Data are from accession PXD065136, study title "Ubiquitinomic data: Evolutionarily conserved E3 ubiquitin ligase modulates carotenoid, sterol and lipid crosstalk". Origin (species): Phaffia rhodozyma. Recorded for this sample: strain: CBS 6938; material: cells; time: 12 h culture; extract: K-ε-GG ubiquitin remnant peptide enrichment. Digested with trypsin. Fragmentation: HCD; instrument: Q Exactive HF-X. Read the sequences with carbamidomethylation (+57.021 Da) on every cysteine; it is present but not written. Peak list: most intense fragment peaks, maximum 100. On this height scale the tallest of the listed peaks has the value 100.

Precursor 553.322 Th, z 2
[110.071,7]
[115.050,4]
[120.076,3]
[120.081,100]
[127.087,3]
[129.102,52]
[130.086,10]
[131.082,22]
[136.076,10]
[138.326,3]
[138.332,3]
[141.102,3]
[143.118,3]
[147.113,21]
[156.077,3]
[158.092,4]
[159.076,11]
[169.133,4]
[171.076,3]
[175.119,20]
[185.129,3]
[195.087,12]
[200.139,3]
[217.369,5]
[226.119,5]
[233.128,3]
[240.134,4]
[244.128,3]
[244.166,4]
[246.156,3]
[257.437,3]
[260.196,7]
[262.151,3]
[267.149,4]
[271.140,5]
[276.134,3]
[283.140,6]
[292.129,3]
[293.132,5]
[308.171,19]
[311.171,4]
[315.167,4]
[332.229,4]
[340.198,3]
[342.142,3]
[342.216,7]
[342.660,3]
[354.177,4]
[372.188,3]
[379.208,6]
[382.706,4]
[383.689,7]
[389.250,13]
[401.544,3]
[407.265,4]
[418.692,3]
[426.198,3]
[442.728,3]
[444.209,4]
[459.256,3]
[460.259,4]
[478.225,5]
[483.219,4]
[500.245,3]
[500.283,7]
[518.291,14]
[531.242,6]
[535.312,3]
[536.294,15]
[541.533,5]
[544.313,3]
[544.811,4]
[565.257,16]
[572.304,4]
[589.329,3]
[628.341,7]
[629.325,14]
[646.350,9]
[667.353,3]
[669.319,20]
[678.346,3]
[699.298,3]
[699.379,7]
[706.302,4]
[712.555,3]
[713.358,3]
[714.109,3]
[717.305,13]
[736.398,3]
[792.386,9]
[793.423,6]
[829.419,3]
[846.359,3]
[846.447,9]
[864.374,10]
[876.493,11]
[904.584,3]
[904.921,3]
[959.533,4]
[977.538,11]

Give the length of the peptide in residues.
Residue count: 10.

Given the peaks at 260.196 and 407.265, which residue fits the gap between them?
Observed difference: 147.069. Matching residue: phenylalanine (F). Residue mass: 147.068.

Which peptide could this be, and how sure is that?
KTGQGNIFIK
Posterior probability: 99%

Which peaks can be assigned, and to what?
120.081: immonium F
129.102: y1-H2O
147.113: y1
876.493: y8
977.538: y9
130.086: y1-NH3
846.447: b8
260.196: y2
699.379: b7
407.265: y3
544.811: precursor-NH3^2
959.533: b9
544.313: precursor-H2O^2
829.419: b8-NH3